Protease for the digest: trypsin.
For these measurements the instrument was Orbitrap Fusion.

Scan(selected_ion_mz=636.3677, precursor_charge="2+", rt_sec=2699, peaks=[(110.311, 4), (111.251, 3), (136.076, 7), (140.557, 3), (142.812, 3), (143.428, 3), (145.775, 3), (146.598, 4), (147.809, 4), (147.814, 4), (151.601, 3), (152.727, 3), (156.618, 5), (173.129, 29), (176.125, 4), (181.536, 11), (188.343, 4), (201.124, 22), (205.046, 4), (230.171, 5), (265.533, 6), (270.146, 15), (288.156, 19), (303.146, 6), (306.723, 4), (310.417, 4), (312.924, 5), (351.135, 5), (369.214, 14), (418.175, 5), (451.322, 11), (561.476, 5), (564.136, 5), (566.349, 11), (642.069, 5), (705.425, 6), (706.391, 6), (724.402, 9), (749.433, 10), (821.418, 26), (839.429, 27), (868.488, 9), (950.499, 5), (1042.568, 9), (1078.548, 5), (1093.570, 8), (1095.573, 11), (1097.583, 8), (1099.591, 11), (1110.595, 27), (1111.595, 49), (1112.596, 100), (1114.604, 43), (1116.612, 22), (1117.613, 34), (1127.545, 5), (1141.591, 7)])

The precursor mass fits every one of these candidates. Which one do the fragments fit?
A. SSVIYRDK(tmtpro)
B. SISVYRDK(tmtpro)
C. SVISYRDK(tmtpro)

Candidate B.

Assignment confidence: 95%
Peak assignments: 451.322 is y1 | 566.349 is y2 | 201.124 is b2 | 288.156 is b3 | 706.391 is b6 | 821.418 is b7 | 705.425 is y3-NH3 | 868.488 is y4-NH3 | 270.146 is b3-H2O | 369.214 is b4-H2O | 173.129 is a2 | 136.076 is Y immonium